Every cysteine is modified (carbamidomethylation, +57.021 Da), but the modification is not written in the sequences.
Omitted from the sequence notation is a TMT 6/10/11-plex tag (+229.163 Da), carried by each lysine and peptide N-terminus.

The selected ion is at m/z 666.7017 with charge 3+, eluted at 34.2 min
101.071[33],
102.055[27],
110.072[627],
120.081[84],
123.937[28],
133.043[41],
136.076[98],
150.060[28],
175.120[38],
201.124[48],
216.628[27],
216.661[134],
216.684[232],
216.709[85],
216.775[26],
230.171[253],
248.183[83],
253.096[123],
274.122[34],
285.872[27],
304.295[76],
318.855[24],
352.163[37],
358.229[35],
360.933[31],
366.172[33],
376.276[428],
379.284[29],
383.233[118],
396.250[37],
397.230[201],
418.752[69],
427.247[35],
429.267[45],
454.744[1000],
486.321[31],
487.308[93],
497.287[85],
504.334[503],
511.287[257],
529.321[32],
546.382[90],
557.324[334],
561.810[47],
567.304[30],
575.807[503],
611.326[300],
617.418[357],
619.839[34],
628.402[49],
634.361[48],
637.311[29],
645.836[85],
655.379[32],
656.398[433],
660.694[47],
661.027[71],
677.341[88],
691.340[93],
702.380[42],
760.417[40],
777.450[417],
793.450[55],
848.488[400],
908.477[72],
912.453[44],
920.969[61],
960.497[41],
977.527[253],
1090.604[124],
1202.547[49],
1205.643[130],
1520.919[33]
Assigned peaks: 376.276 y1 +K | 504.334 y2 +Q | 617.418 y3 +L | 777.450 y4 +C | 848.488 y5 +A | 977.527 y6 +E | 1205.643 y8 +N[+0.9840]L | 358.229 b1 +Q | 429.267 b2 +A | 557.324 b3 +Q | 656.398 b4 +V | 793.450 b5 +H | 397.230 b5(2+) | 908.477 b6 +N[+0.9840] | 454.744 b6(2+) | 511.287 b7(2+) +L | 575.807 b8(2+) +E | 611.326 b9(2+) +A | 691.340 b10(2+) +C | 486.321 y2-18 | 487.308 y2-17 | 760.417 y4-17 | 960.497 y6-17 | 628.402 a4 | 660.694 p-18(3+) | 661.027 p-17(3+) | 253.096 int(HN[+0.9840]) | 274.122 int(CL) | 352.163 int(VHN[+0.9840]) | 101.071 Q immonium | 102.055 E immonium | 110.072 H immonium | 133.043 C(cam) immonium | 230.171 tag ion
Matches:
- QAQVHN[+0.9840]LEACLQK - 99%
Modifications: deamidation on N6; Formula: C80[13C]8H146N22[15N]2O26S; Calculated mass: 1997.0770 Da; Bond coverage: 12 of 12; Residues whose order the peaks leave open: none

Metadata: Species of origin: Rattus norvegicus. The sample: material: adenohypophysis; multiplexed conditions: negative control and GnRH (gonadorelin) treated. Protein digestion was performed with trypsin. MS/MS on Q Exactive HF, fragmentation by HCD.